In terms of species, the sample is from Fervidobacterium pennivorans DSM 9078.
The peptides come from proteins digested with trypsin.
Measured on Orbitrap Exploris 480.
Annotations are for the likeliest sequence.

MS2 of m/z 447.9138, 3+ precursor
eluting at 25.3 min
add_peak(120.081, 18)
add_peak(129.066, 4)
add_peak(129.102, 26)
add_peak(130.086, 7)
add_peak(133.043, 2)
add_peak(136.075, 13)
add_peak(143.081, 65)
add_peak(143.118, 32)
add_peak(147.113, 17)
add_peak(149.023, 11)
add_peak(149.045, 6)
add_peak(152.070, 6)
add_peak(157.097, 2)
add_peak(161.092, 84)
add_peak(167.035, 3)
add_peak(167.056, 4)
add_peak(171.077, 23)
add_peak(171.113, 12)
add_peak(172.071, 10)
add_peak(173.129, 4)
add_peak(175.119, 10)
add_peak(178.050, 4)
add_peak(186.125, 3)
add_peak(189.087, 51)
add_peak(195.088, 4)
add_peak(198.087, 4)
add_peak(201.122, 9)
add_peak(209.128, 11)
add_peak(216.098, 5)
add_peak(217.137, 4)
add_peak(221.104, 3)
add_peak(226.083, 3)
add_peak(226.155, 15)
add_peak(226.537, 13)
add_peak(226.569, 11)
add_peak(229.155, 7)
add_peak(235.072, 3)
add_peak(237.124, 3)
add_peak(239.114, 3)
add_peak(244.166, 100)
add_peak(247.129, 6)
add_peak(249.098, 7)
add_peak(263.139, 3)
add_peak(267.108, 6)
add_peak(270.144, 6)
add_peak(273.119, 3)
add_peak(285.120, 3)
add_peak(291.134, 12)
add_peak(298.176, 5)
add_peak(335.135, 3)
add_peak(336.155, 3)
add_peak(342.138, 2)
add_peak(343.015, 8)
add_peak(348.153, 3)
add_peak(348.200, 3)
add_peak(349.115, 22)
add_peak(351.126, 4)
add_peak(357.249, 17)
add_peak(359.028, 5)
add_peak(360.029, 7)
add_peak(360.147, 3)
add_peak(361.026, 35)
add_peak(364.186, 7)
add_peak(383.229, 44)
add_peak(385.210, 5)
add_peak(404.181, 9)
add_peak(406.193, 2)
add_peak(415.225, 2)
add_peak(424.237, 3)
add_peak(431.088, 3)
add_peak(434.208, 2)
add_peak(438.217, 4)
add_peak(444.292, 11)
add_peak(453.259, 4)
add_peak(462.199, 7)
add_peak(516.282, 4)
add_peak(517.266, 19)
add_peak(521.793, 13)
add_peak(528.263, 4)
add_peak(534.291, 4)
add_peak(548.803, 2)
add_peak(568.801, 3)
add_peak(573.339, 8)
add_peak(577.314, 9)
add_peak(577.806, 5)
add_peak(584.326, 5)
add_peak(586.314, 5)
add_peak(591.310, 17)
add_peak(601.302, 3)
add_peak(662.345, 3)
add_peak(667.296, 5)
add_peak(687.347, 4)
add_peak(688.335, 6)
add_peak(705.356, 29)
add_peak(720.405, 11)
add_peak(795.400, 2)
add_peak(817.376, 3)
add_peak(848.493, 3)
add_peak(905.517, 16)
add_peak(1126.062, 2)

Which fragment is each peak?
175.119 y1
444.292 y4
573.339 y5
720.405 y6
848.493 y7
905.517 y8
453.259 y8++
521.793 y9++
348.200 y9+++
586.314 y10++
424.237 y11+++
171.113 b2
577.314 y10-H2O++
577.806 y10-NH3++
143.118 a2
120.081 Imm-F

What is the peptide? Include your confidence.
1. AVEHGKFEGLVR, 0.99